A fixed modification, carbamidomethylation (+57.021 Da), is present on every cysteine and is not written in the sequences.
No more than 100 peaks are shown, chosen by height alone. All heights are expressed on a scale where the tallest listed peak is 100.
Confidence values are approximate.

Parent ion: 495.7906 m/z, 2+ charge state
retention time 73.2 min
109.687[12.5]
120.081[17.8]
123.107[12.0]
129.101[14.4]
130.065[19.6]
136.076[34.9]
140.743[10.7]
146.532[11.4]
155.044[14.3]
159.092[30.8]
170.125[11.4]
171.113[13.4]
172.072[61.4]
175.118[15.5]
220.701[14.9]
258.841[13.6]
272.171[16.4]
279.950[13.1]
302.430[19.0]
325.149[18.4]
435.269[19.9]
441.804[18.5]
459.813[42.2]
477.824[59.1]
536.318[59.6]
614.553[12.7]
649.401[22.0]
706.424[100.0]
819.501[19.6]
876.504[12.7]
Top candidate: GNLGLTFLR, very strong
Share of listed intensity explained: 49%
Bond coverage: 6 of 8
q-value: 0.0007
Precursor neutral mass: 989.567 Da
Specificity: one end was not made by the enzyme
Residues whose order the peaks leave open: G1-N2, F7-L8
Annotation:
* 120.08 = immonium F
* 155.04 = b2-NH3
* 171.11 = LG internal
* 172.07 = b2
* 175.12 = y1
* 325.15 = b4-NH3
* 435.27 = y3
* 536.32 = y4
* 649.40 = y5
* 706.42 = y6
* 819.50 = y7

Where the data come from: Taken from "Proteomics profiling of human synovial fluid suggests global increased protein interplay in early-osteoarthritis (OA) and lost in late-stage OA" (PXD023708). Sample origin: Homo sapiens. Protease for the digest: trypsin. Instrument and fragmentation method: Q Exactive HF-X, HCD.